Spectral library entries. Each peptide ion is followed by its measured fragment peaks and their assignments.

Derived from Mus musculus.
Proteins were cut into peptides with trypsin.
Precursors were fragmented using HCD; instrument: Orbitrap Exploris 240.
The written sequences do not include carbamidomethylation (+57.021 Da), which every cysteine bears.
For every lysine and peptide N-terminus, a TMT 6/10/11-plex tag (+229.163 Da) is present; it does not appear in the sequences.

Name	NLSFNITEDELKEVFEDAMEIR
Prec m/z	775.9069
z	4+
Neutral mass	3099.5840
Mass,norm. int.,annotation
117.070,40,
119.086,36,
120.081,52,F immonium
121.065,25,
121.101,29,
123.081,43,
125.060,33,
133.065,27,
133.101,36,
135.081,26,
137.096,12,
141.070,13,
141.091,23,
143.070,14,
143.086,21,
145.101,24,
147.081,25,
147.117,16,
149.096,38,
151.076,24,
153.091,12,
157.101,35,
159.081,16,
159.117,21,
161.096,19,
165.091,13,
167.107,21,
169.086,15,
169.101,15,
171.117,15,
175.112,27,
175.119,12,y(1)
177.091,32,
179.107,13,
183.117,19,
185.133,17,
187.112,13,
191.107,13,
193.122,25,
195.102,16,
201.128,20,
203.107,13,
219.138,22,
221.118,16,
230.170,25,whole tag
245.154,16,
247.133,12,
288.203,20,y(2)
457.299,17,b(2)
526.320,16,b(3)-H2O
544.330,37,b(3)
600.393,12,internal ELK
619.324,30,y(5)
691.398,34,b(4)
734.351,17,y(6)
805.442,100,b(5)
844.463,12,
863.393,13,y(7)
918.527,21,b(6)
977.000,14,y(14)++
977.501,18,y(14)++ 13C
1010.463,40,y(8)
1041.519,14,y(15)++
1092.041,22,y(16)++
Confidence in the match: secure

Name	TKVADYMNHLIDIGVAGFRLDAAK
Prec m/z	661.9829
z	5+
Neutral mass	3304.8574
Mass,norm. int.,annotation
110.071,88,H immonium
117.070,5,
119.086,6,
120.081,4,F immonium
121.065,3,
121.101,4,
123.081,7,
125.060,5,
133.065,3,
133.101,6,
135.081,4,
136.076,5,Y immonium
141.091,4,
143.086,4,
145.101,3,
147.081,3,
149.096,6,
151.076,4,
157.102,4,
159.117,3,
161.097,3,
167.107,3,
175.112,4,
177.091,5,
193.123,4,
195.102,3,
219.138,3,
224.114,3,
230.170,4,whole tag
376.277,4,y(1)
487.309,23,b(5)++
491.937,11,
492.613,3,
497.612,12,
501.268,5,
506.944,23,b(9)+++
518.351,10,y(3)
535.307,4,
544.639,6,b(10)+++
553.830,4,y(8)++
568.841,22,b(6)++
589.349,8,y(9)++
615.001,3,
620.368,3,
620.676,15,b(12)+++
633.379,4,y(4)
634.361,26,b(7)++
638.883,5,y(10)++
642.875,5,
667.394,31,y(11)++
677.384,10,b(14)+++
690.881,8,
691.383,100,b(8)++
723.936,33,y(12)++
745.915,5,
746.461,3,y(5)
751.399,8,b(9)-NH3++
759.912,9,b(9)++
781.450,46,y(13)++
837.992,53,y(14)++
894.534,13,y(15)++
1404.766,3,
1517.854,4,
1519.859,3,
Confidence in the match: secure

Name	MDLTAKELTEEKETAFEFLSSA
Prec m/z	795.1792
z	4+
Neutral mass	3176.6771
Mass,norm. int.,annotation
110.071,5,
117.070,6,
119.086,7,
120.081,79,F immonium
121.101,4,
123.081,7,
125.060,5,
133.065,4,
133.101,7,
135.081,4,
145.101,4,
147.077,10,internal SS-CO
149.096,7,
151.076,4,
157.101,5,
159.076,6,y(2)-H2O
175.071,17,internal SS
175.112,4,
177.087,26,y(2)
186.124,5,
193.122,4,
214.119,5,
219.138,4,
228.098,7,
230.170,13,whole tag
233.165,4,
246.109,6,y(3)-H2O
264.119,7,y(3)
277.119,6,internal FE
376.276,6,
463.309,9,
476.238,10,b(2)
559.837,6,b(6)++
594.350,11,
624.358,15,b(7)++
665.387,11,
680.900,9,b(8)++
693.066,8,b(12)+++
731.424,6,b(9)++
736.081,12,b(13)+++
763.760,6,
769.764,17,b(14)+++
778.476,6,
778.767,4,
784.110,10,
787.438,6,b(10)-NH3++
793.108,4,
793.442,40,b(15)+++
833.133,11,
842.465,36,b(16)+++
860.466,4,b(11)++
870.812,6,
876.148,22,
885.147,10,
885.480,100,b(17)+++
925.171,15,
934.502,27,b(18)+++
972.530,4,
995.204,5,
1111.098,4,
1184.631,4,
1248.652,5,
1249.154,10,
1327.715,6,b(17)++
Confidence in the match: secure